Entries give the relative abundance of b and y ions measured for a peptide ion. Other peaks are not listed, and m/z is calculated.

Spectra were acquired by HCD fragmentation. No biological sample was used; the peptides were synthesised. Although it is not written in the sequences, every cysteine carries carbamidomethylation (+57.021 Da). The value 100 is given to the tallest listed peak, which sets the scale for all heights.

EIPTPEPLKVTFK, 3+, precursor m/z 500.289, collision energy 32
147.113	6	y1
243.134	12	b2
294.181	5	y2
311.700	2	y5++
395.229	7	y3
416.768	34	y7++
481.289	2	y8++
494.297	9	y4
529.816	100	y9++
580.340	30	y10++
622.392	9	y5
628.866	13	y11++
735.476	3	y6
832.529	69	y7
961.572	6	y8
1058.625	32	y9
1159.672	2	y10

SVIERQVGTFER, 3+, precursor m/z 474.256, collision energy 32
175.119	5	y1
187.108	7	b2
451.230	2	y3
496.767	7	y8++
552.278	6	y4
561.289	18	y9++
609.299	16	y5
617.831	100	y10++
667.365	3	y11++
708.367	2	y6
713.394	2	b6
836.426	2	y7

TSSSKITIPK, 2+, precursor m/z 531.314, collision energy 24
147.113	10	y1
189.087	15	b2
244.166	100	y2
357.250	3	y3
363.151	2	b4
393.758	2	y7++
437.274	38	y8++
458.297	4	y4
480.790	18	y9++
491.246	4	b5
571.381	8	y5
604.330	8	b6
699.476	5	y6
705.378	9	b7
786.508	10	y7
818.462	84	b8
873.540	22	y8
915.515	2	b9
960.572	3	y9

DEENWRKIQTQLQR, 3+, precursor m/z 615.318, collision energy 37
175.119	69	y1
245.077	100	b2
303.178	23	y2
323.188	1	y5++
374.119	15	b3
416.262	42	y3
479.723	2	b7++
488.162	4	b4
507.806	5	y8++
536.265	9	b8++
544.320	36	y4
585.857	27	y9++
600.294	3	b9++
645.368	76	y5
674.242	1	b5
678.897	42	y10++
714.847	1	b11++
735.918	72	y11++
773.426	57	y6
800.439	79	y12++
830.343	6	b6
864.961	7	y13++
886.510	16	y7
958.438	14	b7
1014.605	8	y8
1071.522	3	b8

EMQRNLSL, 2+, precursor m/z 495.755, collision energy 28
132.102	100	y1
219.134	85	y2
261.090	9	b2
386.692	7	b6++
430.208	33	b7++
545.250	4	b4
602.362	25	y5
659.293	29	b5
730.421	56	y6
772.377	58	b6
859.409	89	b7
861.461	8	y7

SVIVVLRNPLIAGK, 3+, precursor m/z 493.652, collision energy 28
147.113	2	y1
187.108	21	b2
204.134	5	y2
275.171	7	y3
300.192	6	b3
388.255	3	y4
399.260	2	b4
434.772	1	y8++
491.314	7	y9++
540.848	31	y10++
590.382	49	y11++
598.392	1	y6
638.411	1	b12++
646.924	100	y12++
696.458	1	y13++

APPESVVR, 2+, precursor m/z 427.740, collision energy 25
169.097	25	b2
175.119	1	y1
343.695	17	y6++
392.222	73	y7++
460.288	5	y4
589.330	4	y5
686.383	100	y6
783.436	1	y7

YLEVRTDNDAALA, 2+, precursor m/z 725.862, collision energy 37
203.139	69	y2
274.176	2	y3
277.155	6	b2
406.197	2	b3
505.266	2	b4
553.759	23	b9++
587.789	2	y11++
589.278	3	b10++
661.367	8	b5
762.414	2	b6
877.441	26	b7
946.459	3	y9
991.484	7	b8
1106.511	100	b9
1177.548	45	b10
1248.585	76	b11